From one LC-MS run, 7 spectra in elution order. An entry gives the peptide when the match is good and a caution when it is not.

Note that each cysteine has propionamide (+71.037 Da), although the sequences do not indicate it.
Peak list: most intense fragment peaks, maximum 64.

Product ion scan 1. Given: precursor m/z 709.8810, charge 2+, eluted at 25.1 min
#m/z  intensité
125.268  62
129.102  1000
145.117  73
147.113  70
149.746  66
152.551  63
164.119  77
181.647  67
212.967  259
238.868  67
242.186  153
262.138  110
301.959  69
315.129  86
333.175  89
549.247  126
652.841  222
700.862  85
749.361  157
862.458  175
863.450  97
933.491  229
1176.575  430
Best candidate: IKDQALTVSEADK selected as M+1
Confidence: 99%
Competing matches: none
Calculated mass: 1416.7460 Da
Protein match: leucine--tRNA ligase (LARS2, E1B768)
Organism: Bos taurus
Order taken from the database: D3-Q4, T7-V8, S9-E10
Marked peaks: y1-H2O 129.102, y1 147.113, b2 242.186, y2 262.138, DQA internal 315.129, y3 333.175, y5 549.247, y12++ 652.841, parent-NH3++ 700.862, y7 749.361, y8 862.458, y9 933.491, y11 1176.575

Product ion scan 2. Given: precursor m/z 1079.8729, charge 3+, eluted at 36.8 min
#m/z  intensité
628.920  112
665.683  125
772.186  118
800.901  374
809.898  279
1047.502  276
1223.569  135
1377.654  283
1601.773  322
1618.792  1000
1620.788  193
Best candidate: GHLPLGQSNSCGSVLPHSLATMTKDSESRR selected as M+1
Confidence: 60%
Competing matches: none
Marked peaks: b16-H2O++ 800.901, b16++ 809.898, y12-NH3 1377.654, b16-NH3 1601.773, b16 1618.792

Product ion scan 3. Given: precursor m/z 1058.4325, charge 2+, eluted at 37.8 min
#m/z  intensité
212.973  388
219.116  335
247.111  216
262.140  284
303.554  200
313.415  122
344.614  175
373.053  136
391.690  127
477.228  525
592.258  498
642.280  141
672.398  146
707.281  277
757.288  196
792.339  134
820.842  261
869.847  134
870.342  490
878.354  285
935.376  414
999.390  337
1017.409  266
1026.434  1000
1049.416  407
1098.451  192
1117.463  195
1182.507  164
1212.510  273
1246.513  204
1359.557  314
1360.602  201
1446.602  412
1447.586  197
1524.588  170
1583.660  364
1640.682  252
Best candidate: M(+15.99)VNN(+0.98)GHSFNVEYDDSQDK
Confidence: 98%
Competing matches: none
Calculated mass: 2114.8487 Da
Protein match: Carbonic anhydrase 2 (CA2, P00921)
Organism: Bos taurus
Order taken from the database: M1-V2, S15-Q16, D17-K18
Marked peaks: a2 219.116, b2 247.111, y2 262.140, y4 477.228, y5 592.258, y6 707.281, b7 757.288, y13++ 792.339, y14++ 820.842, y15-NH3++ 869.847, y7 870.342, y15++ 878.354, y16++ 935.376, y8 999.390, parent-CH4SO++ 1026.434, parent-H2O++ 1049.416, y9 1098.451, b10 1117.463, b11-CH4SO 1182.507, y10 1212.510, b11 1246.513, y11 1359.557, y12 1446.602, b13 1524.588, y13 1583.660, y14 1640.682

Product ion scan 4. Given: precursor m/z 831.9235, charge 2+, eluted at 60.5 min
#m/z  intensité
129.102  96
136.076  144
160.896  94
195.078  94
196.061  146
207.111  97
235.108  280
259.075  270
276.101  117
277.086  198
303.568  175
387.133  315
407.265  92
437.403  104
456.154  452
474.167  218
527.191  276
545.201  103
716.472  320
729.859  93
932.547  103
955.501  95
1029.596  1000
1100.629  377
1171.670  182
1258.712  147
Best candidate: EM(+15.99)QSAAPSEPVLFLK
Confidence: 99%
Competing matches: none
Calculated mass: 1661.8335 Da
Protein match: Oxaloacetate tautomerase FAHD1, mitochondrial (FAHD1, Q2HJ98)
Organism: Bos taurus
Order taken from the database: E1-M2, S8-E9, P10-L12, F13-K15
Marked peaks: y1-H2O 129.102, b2-H2O 259.075, M(+15.99)Q internal 276.101, b2 277.086, b3-H2O 387.133, y3 407.265, b4-H2O 474.167, b5-H2O 545.201, y6 716.472, y8 932.547, y9 1029.596, y10 1100.629, y11 1171.670, y12 1258.712

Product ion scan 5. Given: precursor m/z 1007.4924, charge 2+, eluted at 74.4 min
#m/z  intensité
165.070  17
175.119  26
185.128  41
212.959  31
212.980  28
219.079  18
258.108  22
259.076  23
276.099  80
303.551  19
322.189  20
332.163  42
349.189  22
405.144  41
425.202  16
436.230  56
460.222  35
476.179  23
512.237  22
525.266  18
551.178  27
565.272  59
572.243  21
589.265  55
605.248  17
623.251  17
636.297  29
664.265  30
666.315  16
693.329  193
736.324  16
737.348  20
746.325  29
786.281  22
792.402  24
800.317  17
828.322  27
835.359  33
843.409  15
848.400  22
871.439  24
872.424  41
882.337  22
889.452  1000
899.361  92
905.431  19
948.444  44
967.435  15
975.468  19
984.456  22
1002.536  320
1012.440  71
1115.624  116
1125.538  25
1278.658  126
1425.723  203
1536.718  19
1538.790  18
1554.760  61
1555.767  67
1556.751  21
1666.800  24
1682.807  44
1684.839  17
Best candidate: LAM(+15.99)QEFM(+31.99)ILPVGAENFR
Confidence: 90%
Competing matches: none
Calculated mass: 2012.9700 Da
Protein match: Alpha-enolase (ENO1, Q9XSJ4)
Organism: Bos taurus
Order taken from the database: L1-A2, G12-A13
Marked peaks: y1 175.119, b2 185.128, AM(+15.99) internal 219.079, QE internal 258.108, M(+15.99)Q internal 276.099, y2 322.189, b3 332.163, M(+15.99)QE internal 405.144, y3 436.230, b4 460.222, AM(+15.99)QE internal 476.179, b5-CH4SO 525.266, y4 565.272, b5-NH3 572.243, b5 589.265, y6 693.329, b6 736.324, y7 792.402, b7-CH4SO 835.359, y8-H2O 871.439, y8-NH3 872.424, b7-NH3 882.337, y8 889.452, b7 899.361, b8-CH4SO 948.444, a8 984.456, y9 1002.536, b8 1012.440, y10 1115.624, b9 1125.538, y11 1278.658, y12 1425.723, y13 1554.760, y13 isotope 1555.767, y14 1682.807

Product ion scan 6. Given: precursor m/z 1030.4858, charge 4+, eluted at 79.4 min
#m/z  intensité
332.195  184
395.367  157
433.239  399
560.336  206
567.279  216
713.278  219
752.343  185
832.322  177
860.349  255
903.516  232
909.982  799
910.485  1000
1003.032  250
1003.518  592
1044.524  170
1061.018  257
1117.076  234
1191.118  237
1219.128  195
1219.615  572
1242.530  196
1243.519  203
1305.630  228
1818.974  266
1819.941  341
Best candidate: QAIDDDCNQTGQM(+15.99)TAGFLDWPQGTFASQVTLEGDKIK selected as M+3
Confidence: 50%
Competing matches: none
Marked peaks: y5 560.336, b7 832.322, y8 903.516, y17++ 909.982, y17++ isotope 910.485, y18++ 1003.032, y20++ 1117.076, y22++ 1219.128, y17 1818.974

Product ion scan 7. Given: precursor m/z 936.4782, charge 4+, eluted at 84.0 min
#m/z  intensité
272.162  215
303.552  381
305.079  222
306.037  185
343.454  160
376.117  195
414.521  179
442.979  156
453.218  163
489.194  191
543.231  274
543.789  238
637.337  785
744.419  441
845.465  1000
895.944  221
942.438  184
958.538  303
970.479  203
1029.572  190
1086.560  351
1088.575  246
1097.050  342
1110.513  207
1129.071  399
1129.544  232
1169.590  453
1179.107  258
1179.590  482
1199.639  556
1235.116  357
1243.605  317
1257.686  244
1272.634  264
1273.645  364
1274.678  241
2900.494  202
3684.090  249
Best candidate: LGSELKLEDTLWTGLTDTHVQ(+0.98)M(+15.99)PMAITAENLAVK
Confidence: 50%
Competing matches: none
Marked peaks: TGL internal 272.162, b10++ 543.789, y7 744.419, y8 845.465, b10 1086.560, b20-NH3++ 1097.050, y21++ 1129.071, y22++ 1179.590, b11 1199.639, b22-NH3++ 1235.116, b22++ 1243.605, y12 1257.686, y23++ 1272.634

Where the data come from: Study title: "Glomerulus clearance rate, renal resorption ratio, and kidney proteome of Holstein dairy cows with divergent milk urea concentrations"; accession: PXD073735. The sample originates from Bos taurus. Kidney cortex and medulla powder was lysed, separated by SDS-PAGE, and each lane cut into 10 slices for in-gel trypsin digestion. Peptides were run on EASY-nLC 1200 C18 nanoLC with a Q Exactive HF Orbitrap; slice data merged per animal. Experimental condition: strain: German Holstein; material: kidney cortex and medulla; medium: total mixed ration, 15% crude protein. Digested with trypsin. The instrument used was Q Exactive HF.